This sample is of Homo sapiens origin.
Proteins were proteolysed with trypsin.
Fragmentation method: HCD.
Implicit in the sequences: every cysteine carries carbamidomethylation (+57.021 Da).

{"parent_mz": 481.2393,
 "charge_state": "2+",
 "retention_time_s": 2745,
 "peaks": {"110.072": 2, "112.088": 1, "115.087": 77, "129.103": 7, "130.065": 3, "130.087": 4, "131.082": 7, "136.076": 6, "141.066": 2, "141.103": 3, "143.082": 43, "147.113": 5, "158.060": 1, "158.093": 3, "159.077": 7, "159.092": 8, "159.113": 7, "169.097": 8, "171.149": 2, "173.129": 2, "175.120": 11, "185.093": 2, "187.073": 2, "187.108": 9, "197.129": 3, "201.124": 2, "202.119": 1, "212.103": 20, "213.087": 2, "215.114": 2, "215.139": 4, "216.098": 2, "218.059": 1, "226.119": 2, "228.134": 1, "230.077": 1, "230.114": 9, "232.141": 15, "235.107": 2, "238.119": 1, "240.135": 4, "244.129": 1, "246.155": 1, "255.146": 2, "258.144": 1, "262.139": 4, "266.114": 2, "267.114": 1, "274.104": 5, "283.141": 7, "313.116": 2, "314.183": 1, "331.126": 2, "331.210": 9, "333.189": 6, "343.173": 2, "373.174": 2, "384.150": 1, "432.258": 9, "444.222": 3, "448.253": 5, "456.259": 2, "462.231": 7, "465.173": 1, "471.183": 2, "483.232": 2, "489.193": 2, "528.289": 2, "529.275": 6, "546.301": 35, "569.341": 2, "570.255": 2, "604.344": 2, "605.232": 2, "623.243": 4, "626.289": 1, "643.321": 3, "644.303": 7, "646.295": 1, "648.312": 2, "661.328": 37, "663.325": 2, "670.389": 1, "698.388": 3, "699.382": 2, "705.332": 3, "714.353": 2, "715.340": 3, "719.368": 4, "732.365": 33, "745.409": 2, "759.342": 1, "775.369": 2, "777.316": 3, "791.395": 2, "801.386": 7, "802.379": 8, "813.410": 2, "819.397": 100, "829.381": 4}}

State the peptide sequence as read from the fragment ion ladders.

The uncharged mass of the precursor at m/z 481.2393 (2+) is 960.464 Da.

Series: y; read from: C-terminus; start: water plus a proton (19.018):
y1 175.120: +156.102 = R
y2 232.141: +57.021 = G
y3 331.210: +99.069 = V
y4 432.258: +101.048 = T
y5 546.301: +114.043 = N
y6 661.328: +115.027 = D
y7 732.365: +71.037 = A
y8 819.397: +87.032 = S
Last y ion to MH+: 142.07 = a mass that would fit A + A

b ladder, read from the N-terminal end, beginning with a proton (1.007):
b ion 143.082: +142.075 = a mass that would fit A + A
b ion 230.114: +87.032 = S

Putting the steps together: <142.075>SADNTVGR. This is not a full sequence.

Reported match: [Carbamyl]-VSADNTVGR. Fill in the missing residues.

142.075 = [Carbamyl]-V (calculated 142.074)
Total: 960.462 Da calculated, 960.464 Da from the precursor.

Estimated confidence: high, 99%
Fragment assignments: 112.09 [imm. R-17]; 115.09 [a1]; 131.08 [int SA-28]; 141.07 [int SA-18]; 143.08 [b1]; 158.09 [y1-17]; 159.08 [int SA]; 173.13 [int TV-28]; 175.12 [y1]; 187.07 [int AD]; 201.12 [int TV]; 202.12 [a2]; 212.10 [b2-18]; 215.11 [y2-17]; 216.10 [int NT]; 230.08 [int DN]; 230.11 [b2]; 232.14 [y2]; 240.14 [int TVG-18]; 258.14 [int TVG]; 274.10 [int SAD]; 283.14 [b3-18]; 313.12 [int DNT-18]; 314.18 [y3-17]; 331.13 [int DNT]; 331.21 [y3]; 432.26 [y4]; 528.29 [y5-18]; 529.28 [y5-17]; 546.30 [y5]; 643.32 [y6-18]; 644.30 [y6-17]; 661.33 [y6]; 714.35 [y7-18]; 715.34 [y7-17]; 732.37 [y7]; 801.39 [y8-18]; 819.40 [y8]